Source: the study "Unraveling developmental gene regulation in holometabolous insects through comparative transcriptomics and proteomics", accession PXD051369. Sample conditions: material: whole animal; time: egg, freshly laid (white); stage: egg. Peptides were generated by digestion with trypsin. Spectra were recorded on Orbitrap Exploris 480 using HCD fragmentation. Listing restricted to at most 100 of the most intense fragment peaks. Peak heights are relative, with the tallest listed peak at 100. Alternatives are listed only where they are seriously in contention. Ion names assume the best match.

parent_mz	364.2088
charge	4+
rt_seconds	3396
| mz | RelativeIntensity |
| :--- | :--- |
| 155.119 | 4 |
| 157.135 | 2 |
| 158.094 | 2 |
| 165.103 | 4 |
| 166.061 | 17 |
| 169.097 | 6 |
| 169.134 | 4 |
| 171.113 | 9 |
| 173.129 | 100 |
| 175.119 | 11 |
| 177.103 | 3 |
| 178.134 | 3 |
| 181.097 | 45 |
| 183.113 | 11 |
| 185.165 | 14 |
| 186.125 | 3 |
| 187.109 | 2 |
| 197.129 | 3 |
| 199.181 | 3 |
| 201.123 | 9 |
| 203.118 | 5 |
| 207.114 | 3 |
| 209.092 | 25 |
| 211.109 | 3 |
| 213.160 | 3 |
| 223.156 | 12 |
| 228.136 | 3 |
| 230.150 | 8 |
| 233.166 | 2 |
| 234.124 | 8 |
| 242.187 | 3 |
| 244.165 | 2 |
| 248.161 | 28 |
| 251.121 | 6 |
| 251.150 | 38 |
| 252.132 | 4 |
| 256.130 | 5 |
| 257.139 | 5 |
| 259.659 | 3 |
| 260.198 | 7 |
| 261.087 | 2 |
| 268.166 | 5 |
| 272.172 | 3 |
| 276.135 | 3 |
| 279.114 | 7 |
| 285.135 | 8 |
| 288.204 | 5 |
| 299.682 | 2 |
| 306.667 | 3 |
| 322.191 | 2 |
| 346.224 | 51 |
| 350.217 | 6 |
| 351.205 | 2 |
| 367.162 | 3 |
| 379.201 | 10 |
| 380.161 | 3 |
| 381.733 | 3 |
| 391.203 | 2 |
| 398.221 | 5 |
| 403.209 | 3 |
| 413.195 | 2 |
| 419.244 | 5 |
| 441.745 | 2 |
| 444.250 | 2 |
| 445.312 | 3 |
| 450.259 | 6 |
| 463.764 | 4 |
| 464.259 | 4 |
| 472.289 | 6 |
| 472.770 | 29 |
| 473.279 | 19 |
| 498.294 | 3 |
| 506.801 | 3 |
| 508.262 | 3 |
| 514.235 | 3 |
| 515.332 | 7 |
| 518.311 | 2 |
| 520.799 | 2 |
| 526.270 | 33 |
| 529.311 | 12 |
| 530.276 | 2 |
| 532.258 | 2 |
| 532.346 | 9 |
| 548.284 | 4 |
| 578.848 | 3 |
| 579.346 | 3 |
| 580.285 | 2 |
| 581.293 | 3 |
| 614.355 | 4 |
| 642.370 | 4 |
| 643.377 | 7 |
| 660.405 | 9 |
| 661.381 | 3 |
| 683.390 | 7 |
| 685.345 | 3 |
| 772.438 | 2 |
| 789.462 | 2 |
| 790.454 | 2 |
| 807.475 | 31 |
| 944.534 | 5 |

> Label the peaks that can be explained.
y2	260.198
y3	445.312
y4	532.346
y5	660.405
y6	807.475
y7	944.534
y7^2	472.770
y8^2	529.311
y9^2	578.848
y2-18	242.187
y5-17	643.377
y5-17^2	322.191
y6-18	789.462
y6-17	790.454
y7-18^2	463.764
y7-17^2	464.259
y8-17^2	520.799
b2-18	209.092
b4-18	379.201
internal PAV	268.166
internal VIH	350.217
internal IHF	398.221
internal HFQ	413.195
internal PAVIH	518.311
internal FQSK(cam)	548.284
y9^2 isotope	579.346

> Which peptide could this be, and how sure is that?
EPAVIHFQSK(cam)LK
P(correct): 90%
Alternatives: none in contention

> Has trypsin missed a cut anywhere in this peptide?
Missed cleavages: none.

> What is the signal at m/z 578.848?
Peak m/z 578.848 -> y9^2: the last 9 residues (VIHFQSKLK), charge 2+.

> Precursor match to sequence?
The computed m/z is 364.2095; the error is therefore -1.9 ppm.